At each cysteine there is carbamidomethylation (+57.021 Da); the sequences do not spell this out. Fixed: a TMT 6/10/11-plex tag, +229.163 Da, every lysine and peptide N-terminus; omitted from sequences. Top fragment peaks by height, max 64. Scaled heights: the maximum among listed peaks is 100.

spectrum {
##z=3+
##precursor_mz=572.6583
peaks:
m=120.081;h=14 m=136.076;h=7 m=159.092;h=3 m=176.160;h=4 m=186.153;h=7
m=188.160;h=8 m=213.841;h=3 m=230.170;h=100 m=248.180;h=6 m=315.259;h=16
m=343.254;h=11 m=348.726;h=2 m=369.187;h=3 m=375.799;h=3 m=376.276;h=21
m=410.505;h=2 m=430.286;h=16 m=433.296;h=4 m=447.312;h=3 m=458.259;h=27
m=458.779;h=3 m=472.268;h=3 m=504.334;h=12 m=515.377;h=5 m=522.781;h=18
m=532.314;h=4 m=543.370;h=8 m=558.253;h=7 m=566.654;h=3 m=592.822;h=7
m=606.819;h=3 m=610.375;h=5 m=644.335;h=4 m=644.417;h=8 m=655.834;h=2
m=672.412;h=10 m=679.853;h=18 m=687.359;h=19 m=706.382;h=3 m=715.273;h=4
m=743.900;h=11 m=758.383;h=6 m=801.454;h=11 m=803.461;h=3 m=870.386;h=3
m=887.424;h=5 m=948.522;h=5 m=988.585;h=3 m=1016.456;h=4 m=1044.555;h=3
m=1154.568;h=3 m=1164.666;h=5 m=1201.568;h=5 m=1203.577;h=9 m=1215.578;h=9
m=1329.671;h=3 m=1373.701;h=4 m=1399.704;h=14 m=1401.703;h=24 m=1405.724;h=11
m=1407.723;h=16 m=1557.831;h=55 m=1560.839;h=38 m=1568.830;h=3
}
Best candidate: LSLEEFIEGAK with a sodium ion in place of a proton (+21.982 Da) (unlocalised)
Confidence in the match: probable, 90%
Precursor neutral mass: 1714.953 Da
Peak assignments: 120.081 (immonium F), 230.170 (whole tag), 315.259 (a1), 343.254 (b1), 376.276 (y1), 430.286 (b2), 447.312 (y2), 458.259 (y6^2), 504.334 (y3), 515.377 (a3), 522.781 (y7^2), 543.370 (b3), 566.654 (p-H2O^3), 644.417 (a4), 672.412 (b4), 687.359 (y10^2), 801.454 (b5), 948.522 (b6), 1044.555 (y7), 1373.701 (y10)

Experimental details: The protease used was trypsin. MS/MS acquired on Q Exactive HF. The peak lists were processed by MaxQuant, which moves fragments of known charge to their 1+ m/z.